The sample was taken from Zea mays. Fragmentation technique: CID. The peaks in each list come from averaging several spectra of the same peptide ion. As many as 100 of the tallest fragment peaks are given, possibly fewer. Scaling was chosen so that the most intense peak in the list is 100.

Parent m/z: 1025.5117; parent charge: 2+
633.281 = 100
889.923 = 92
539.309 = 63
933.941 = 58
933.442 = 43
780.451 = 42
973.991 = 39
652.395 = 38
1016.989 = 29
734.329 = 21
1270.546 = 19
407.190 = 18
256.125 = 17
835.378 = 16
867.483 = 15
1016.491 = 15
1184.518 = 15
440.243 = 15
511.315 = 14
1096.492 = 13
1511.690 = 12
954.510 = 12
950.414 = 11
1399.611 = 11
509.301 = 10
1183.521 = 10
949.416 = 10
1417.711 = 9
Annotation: y3 = 407.190, y5 = 633.281, y6 = 734.329, y7 = 835.378, y8 = 949.416, y9 = 1096.492, y10 = 1183.521, y11 = 1270.546, y13 = 1511.690, y16 2+ = 889.923, y17 2+ = 933.442, b5 = 440.243, b6 = 539.309, b7 = 652.395, b8 = 780.451, b9 = 867.483, b10 = 954.510, b14 = 1417.711, a6 = 511.315, precursor-H2O 2+ = 1016.491, precursor-NH3 2+ = 1016.989, internal-SPA = 256.125, internal-PAVLQ = 509.301, y17 2+ iso1 = 933.941, y8 iso1 = 950.414, y10 iso1 = 1184.518
First choice: AISPAVLQSSFNTTPEMEK
P(correct): 99%
Other possibilities: none found
Mods: none
Molecular formula: C89H144N22O31S
Order not shown by the fragments: A1-I2, P4-A5, P15-E16, M17-K19